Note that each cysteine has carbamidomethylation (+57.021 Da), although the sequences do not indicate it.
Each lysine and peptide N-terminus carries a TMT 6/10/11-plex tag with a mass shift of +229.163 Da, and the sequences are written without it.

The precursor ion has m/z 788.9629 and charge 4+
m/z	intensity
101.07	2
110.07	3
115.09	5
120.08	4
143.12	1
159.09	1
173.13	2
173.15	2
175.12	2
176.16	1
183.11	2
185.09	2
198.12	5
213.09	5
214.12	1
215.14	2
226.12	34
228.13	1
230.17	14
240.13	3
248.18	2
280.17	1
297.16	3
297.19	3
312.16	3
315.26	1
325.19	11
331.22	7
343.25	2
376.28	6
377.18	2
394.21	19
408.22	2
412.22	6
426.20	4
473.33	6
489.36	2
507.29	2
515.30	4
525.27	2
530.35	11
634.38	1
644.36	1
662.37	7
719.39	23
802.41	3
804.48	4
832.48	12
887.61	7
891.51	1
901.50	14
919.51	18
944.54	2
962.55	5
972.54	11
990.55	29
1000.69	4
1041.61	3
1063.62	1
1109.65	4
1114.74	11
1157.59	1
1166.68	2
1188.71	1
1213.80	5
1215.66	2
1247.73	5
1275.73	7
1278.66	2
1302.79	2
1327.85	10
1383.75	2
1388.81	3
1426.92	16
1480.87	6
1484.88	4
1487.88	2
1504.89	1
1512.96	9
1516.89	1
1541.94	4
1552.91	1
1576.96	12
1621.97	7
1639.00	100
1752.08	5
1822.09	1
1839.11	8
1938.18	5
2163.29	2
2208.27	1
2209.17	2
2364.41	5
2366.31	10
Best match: TPSFGISAPQVSIPDVNVNLKGPK
Assignment confidence: 99%
Alternative assignments: nothing close
Modified residues: only the fixed ones; Molecular formula: C135[13C]12H241N32[15N]3O40; Precursor mass error: +0.4 ppm; Bond coverage: 21 of 23; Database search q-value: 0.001; Protein match: Neuroblast differentiation-associated protein AHNAK (AHNAK, Q09666)
Labelled peaks:
y11	1639.00
internal-PQ	226.12
b8	990.55
b5	719.39
b7	919.51
y9	1426.92
tag ion	230.17
b7-H2O	901.50
b6	832.48
y6	1114.74
y3	530.35
b8-H2O	972.54
internal-PQV	325.19
y8	1327.85
y13	1839.11
y11-NH3	1621.97
y4	887.61
b4	662.37
b1	331.22
y1	376.28
y2	473.33
internal-PQVS	412.22
y12	1752.08
y7	1213.80
a8	962.55
internal-PD	213.09
y14	1938.18
internal-PQ-CO	198.12
y10	1541.94
b3	515.30
y5	1000.69
immonium F	120.08
internal-PDVN	426.20
a6	804.48
internal-PDV	312.16
internal-APQ	297.16
b10	1215.66
y16	2163.29
immonium Q	101.07
internal-PDVNV	525.27
internal-PS	185.09
b12-H2O	1383.75
a7	891.51
a4	634.38
internal-VN	214.12
b4-H2O	644.36
y13-NH3	1822.09
internal-QV	228.13

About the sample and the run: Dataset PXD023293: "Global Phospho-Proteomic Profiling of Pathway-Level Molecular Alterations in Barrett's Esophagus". The biological source of the sample is Homo sapiens. Sample conditions: material: esophageal biopsy; multiplexed: Barrett's esophagus, paired adjacent normal and non-Barrett's control biopsies. Digestion enzyme: trypsin. These spectra were measured on Q Exactive HF-X. Fragment m/z values are singly charged equivalents where a charge could be assigned, and as recorded otherwise.